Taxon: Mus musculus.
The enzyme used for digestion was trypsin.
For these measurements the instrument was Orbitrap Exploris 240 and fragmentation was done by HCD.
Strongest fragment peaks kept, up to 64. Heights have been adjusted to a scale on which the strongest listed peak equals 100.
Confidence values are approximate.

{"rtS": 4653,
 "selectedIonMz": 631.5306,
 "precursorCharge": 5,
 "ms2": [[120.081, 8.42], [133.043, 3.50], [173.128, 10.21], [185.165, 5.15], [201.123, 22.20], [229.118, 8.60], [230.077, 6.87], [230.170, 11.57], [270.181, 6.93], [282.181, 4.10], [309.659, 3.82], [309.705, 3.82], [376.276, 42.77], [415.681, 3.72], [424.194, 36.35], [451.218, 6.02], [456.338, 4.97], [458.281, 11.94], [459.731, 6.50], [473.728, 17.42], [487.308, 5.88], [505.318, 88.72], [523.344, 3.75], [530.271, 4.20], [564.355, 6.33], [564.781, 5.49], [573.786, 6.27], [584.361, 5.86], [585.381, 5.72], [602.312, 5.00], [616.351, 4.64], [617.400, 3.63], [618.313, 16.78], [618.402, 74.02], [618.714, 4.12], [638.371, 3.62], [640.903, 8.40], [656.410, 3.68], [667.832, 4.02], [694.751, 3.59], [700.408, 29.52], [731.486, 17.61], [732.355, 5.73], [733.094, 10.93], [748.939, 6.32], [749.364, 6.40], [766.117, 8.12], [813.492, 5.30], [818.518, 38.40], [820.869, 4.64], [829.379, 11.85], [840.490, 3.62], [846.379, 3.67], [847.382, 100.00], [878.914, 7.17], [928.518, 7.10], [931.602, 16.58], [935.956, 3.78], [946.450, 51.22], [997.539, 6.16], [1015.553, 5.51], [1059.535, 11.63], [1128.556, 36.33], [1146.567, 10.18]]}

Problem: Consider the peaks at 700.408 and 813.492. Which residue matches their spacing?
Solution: Gap: 113.084 | Match: leucine or isoleucine (L/I) | Residue mass: 113.084

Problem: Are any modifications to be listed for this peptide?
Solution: Yes. What should be reported: a TMT 6/10/11-plex tag on the N-terminus, carbamidomethylation on C13 and a TMT 6/10/11-plex tag on K23.

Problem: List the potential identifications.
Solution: (+229.16)-ILEDLDSLGVLVC(+57.02)YMHNHNHSTK(+229.16)
Conf.: 99%

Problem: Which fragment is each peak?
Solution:
imm(C(cam))	133.043
tag ion	230.170
y1	376.276
b2	456.338
y3	564.355
b3	585.381
y8^2+	602.312
y9^2+	667.832
b4	700.408
y10^2+	749.364
b5	813.492
y11-NH3^2+	820.869
y11^2+	829.379
y12^2+	878.914
b6	928.518
b7-H2O	997.539
b7	1015.553

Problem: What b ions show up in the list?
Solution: b2, b3, b4, b5, b6 and b7.

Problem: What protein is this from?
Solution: Acyl-coenzyme A thioesterase 9, mitochondrial (Acot9, Q9R0X4), residues 115 to 137.

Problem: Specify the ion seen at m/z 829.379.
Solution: The ion observed at m/z 829.379 is y11^2+. It represents the last 11 residues (CYMHNHNHSTK), charge 2+.